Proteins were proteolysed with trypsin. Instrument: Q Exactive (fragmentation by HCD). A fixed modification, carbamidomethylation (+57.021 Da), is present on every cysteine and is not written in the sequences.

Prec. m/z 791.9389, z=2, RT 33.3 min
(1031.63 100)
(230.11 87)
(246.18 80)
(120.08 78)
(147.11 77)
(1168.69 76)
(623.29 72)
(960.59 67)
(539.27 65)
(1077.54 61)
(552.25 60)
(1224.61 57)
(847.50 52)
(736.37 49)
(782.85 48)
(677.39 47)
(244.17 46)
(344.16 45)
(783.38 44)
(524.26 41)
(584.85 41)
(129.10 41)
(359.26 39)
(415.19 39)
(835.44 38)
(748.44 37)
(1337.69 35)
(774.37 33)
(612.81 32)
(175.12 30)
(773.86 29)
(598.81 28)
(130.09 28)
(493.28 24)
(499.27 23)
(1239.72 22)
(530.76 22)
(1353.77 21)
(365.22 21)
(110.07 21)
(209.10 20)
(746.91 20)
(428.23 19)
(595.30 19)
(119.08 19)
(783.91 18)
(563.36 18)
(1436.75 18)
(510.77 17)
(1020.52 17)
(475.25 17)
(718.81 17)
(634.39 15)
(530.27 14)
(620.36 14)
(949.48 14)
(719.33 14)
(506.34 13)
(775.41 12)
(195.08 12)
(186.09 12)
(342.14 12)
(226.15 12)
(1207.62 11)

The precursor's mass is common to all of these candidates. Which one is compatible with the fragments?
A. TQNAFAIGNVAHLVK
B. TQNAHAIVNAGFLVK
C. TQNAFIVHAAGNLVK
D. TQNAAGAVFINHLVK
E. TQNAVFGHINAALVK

B, that is, TQNAHAIVNAGFLVK.

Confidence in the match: 99%
Assigned peaks:
110.07  H immonium
120.08  F immonium
129.10  y1-H2O
130.09  y1-NH3
147.11  y1
186.09  int NA
209.10  int AH
230.11  b2
246.18  y2
344.16  b3
359.26  y3
415.19  b4
475.25  b9++
506.34  y4
510.77  b10++
524.26  a5
530.27  b11-H2O++
530.76  b11-NH3++
539.27  b11++
552.25  b5
563.36  y5
584.85  y11++
595.30  a6
612.81  b12++
620.36  y12++
623.29  b6
634.39  y6
677.39  y13++
736.37  b7
748.44  y7
835.44  b8
847.50  y8
949.48  b9
960.59  y9
1020.52  b10
1031.63  y10
1077.54  b11
1168.69  y11
1224.61  b12
1239.72  y12
1337.69  b13
1353.77  y13
1436.75  b14